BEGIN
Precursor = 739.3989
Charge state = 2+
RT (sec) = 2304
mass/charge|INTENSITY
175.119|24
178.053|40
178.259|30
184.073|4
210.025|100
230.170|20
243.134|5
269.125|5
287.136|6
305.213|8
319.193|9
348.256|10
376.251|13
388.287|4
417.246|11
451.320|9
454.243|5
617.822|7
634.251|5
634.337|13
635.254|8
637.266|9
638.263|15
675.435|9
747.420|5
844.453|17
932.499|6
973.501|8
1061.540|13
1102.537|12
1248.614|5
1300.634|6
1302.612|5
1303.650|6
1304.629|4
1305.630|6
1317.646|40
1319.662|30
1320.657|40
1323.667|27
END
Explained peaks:
  175.119 y1 +R
  417.246 y3 +IE
  844.453 y7
  973.501 y8 +E
  1102.537 y9 +E
  376.251 b1 +[TMTpro]-A
  634.337 b3 +EE
  747.420 b4 +I
  932.499 b6 +NA
  1061.540 b7 +E
  287.136 y2-NH3
  348.256 a1
  305.213 cleaved tag
Top hit: [TMTpro]-AEEINAEIER
Confidence: 0.99
Calculated mass: 1476.7745 Da
Error: +5.9 ppm
Explained intensity: 24%
Cleavages seen: 7 of 9
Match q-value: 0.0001
Taxon: Mus musculus
Stretches of unproven order: N5-A6, I8-E9

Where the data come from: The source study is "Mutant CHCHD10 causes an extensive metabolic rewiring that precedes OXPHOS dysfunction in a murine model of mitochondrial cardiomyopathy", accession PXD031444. The sample derives from Mus musculus. Sample conditions: material: heart. Enzyme used for proteolysis: trypsin. Fragment spectra were generated by HCD and measured on Orbitrap Fusion Lumos.